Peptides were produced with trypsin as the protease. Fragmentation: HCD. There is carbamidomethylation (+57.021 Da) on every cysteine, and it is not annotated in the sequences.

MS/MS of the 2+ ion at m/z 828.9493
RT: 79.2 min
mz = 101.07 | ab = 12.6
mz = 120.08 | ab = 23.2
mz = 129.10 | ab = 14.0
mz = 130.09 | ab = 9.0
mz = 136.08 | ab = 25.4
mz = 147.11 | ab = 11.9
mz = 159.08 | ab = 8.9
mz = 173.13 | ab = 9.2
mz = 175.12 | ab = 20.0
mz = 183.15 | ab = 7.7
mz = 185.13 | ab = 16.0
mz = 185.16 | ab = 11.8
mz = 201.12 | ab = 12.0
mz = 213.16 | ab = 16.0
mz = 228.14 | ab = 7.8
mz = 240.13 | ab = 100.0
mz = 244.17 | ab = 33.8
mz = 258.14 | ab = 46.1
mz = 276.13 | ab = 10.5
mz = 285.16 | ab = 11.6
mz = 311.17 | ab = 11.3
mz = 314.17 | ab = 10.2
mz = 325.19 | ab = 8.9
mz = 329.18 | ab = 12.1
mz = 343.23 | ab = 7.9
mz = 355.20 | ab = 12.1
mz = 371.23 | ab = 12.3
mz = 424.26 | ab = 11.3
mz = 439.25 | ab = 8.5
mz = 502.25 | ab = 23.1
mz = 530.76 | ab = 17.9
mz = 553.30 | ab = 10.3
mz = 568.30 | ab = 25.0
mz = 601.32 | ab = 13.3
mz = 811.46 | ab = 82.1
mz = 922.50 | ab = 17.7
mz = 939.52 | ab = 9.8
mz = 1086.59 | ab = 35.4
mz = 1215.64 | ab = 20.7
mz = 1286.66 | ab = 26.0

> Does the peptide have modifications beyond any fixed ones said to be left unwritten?
The answer is no.

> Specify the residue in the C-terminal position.
Lysine (K).

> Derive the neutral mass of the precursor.
It is 1655.884 Da, since (m/z − 1.00728) × 2 gives that value.

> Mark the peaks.
y(1) +K 147.11
y(2) +P 244.17
y(4) +EE 502.25
y(5) +V 601.32
y(7) +PL 811.46
y(8) +Q 939.52
y(9) +F 1086.59
y(10) +E 1215.64
y(11) +A 1286.66
b(2) +GT 159.08
b(3) +V 258.14
b(4) +L 371.23
y(1)-H2O 129.10
y(1)-NH3 130.09
y(3)-H2O 355.20
y(8)-NH3 922.50
b(3)-H2O 240.13
b(5)-H2O 424.26
b(6)-H2O 553.30
a(4) 343.23
int. TV-CO 173.13
int. LA 185.13
int. VL-CO 185.16
int. TV 201.12
int. VL 213.16
int. FQ 276.13
int. LAE 314.17
int. PLVE 439.25
int. PLVEE 568.30
imm. Q 101.07
imm. F 120.08

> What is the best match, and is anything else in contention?
#1 GTVLAEFQPLVEEPK: 0.99

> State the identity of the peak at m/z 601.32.
The ion at m/z 601.32 is y(5), corresponding to the last 5 residues (VEEPK), charge 1+.

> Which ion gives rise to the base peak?
You are looking at b(3)-H2O at m/z 240.13, which corresponds to the first 3 residues (GTV), charge 1+ after loss of water.

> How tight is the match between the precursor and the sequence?
m/z calculated: 828.9458. Resulting error: +4.2 ppm.